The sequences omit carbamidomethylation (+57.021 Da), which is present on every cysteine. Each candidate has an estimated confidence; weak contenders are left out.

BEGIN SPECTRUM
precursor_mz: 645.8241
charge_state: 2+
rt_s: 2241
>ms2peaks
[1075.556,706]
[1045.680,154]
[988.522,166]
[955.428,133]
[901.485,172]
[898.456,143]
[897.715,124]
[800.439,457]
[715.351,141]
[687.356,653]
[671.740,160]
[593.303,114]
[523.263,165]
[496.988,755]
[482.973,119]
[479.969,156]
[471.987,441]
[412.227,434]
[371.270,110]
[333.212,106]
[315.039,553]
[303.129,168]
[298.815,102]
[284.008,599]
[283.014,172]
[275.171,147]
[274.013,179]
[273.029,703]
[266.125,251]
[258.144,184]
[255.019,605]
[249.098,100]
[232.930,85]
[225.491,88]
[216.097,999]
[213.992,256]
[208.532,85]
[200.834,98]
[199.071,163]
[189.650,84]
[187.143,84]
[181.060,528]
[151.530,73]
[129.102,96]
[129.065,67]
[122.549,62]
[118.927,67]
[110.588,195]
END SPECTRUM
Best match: SQSSTLFQHQK (99%)
Chemical formula: C55H87N17O19 | Matched intensity: 38% | Backbone bonds with an ion: 7 of 10 | Protein match: Zinc finger protein 22 (ZNF22, P17026) | Protein positions: 65-75 | Taxon: Homo sapiens
What each peak is:
* 216.097 = b2
* 1075.556 = y9
* 687.356 = y5
* 800.439 = y6
* 412.227 = y3
* 258.144 = y2-NH3
* 901.485 = y7
* 303.129 = b3
* 988.522 = y8
* 523.263 = y4-NH3
* 199.071 = b2-NH3
* 275.171 = y2
* 593.303 = y10-H2O++
* 129.102 = y1-H2O

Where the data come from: The sample was taken from Homo sapiens. Precursor fragmentation: HCD.